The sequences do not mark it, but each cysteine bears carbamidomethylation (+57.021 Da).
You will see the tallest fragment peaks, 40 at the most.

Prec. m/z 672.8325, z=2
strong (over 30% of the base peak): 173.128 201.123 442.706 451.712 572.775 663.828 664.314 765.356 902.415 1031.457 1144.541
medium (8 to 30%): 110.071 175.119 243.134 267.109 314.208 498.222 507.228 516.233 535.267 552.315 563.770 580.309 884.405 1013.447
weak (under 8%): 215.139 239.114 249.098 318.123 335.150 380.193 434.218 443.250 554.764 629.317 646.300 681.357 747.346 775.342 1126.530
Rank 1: SILEHTETVCR
P(correct): 99%
Molecular formula: C55H93N17O20S
Error: +0.1 ppm
Explained intensity: 98%
Bonds covered: 10 of 10
Observed mass: 1343.650 Da
Marked peaks:
  110.071 imm H
  173.128 a2
  175.119 y1
  201.123 b2
  215.139 int LE-28
  239.114 int HT
  243.134 int LE
  249.098 int EH-18
  267.109 int EH
  314.208 b3
  318.123 y2-17
  335.150 y2
  380.193 int LEH
  434.218 y3
  442.706 y7-18^2+
  443.250 b4
  451.712 y7^2+
  507.228 y8-18^2+
  516.233 y8^2+
  535.267 y4
  552.315 a5
  563.770 y9-18^2+
  572.775 y9^2+
  580.309 b5
  629.317 y10^2+
  646.300 y5-18
  663.828 parent-18^2+
  664.314 y5
  681.357 b6
  747.346 y6-18
  765.356 y6
  884.405 y7-18
  902.415 y7
  1013.447 y8-18
  1031.457 y8
  1126.530 y9-18
  1144.541 y9

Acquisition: Sample: Prevotella intermedia ATCC 25611 = DSM 20706. Conditions of this sample: strain: ATCC 25611. The protein sample was treated with trypsin for digestion. Precursors were fragmented using HCD; instrument: Orbitrap Fusion Lumos.